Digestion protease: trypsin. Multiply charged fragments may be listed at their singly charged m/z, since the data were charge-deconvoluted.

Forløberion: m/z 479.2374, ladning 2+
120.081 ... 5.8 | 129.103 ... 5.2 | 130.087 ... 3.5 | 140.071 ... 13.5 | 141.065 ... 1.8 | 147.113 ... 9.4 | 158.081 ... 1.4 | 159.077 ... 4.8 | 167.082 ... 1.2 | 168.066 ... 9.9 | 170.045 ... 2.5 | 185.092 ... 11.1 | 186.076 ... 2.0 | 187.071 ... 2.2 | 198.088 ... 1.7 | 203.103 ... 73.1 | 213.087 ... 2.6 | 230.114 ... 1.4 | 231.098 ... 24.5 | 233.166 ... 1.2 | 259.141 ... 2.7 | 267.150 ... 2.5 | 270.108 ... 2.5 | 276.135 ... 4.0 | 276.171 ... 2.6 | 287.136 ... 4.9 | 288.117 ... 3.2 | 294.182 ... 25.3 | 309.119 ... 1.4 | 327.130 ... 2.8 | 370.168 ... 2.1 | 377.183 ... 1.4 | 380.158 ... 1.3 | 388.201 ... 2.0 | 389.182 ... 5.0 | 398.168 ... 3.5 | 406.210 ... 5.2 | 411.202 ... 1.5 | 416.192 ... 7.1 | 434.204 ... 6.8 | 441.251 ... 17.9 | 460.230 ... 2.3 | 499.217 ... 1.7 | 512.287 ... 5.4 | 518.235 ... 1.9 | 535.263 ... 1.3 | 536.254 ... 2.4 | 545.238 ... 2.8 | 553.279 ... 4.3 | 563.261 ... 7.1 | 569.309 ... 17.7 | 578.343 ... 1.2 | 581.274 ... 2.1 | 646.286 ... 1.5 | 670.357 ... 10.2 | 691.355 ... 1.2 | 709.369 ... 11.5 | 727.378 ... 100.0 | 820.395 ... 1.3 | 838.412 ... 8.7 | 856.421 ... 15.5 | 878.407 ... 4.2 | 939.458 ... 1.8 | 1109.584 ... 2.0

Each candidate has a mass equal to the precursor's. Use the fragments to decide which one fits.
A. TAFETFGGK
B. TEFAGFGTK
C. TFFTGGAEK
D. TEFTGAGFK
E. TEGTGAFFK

TEGTGAFFK, labeled E.

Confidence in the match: very strong
Peaks accounted for:
- 120.081: immonium F
- 129.103: y1-H2O
- 130.087: y1-NH3
- 141.065: internal-GT-H2O
- 147.113: y1
- 159.077: internal-GT
- 187.071: internal-EG
- 203.103: a2
- 213.087: b2-H2O
- 230.114: internal-TGA
- 231.098: b2
- 270.108: b3-H2O
- 276.135: internal-GAF
- 276.171: y2-H2O
- 287.136: internal-GTGA
- 288.117: b3
- 294.182: y2
- 377.183: internal-TGAF
- 441.251: y3
- 499.217: b6-H2O
- 512.287: y4
- 569.309: y5
- 646.286: b7-H2O
- 670.357: y6
- 709.369: y7-H2O
- 727.378: y7
- 838.412: y8-H2O
- 856.421: y8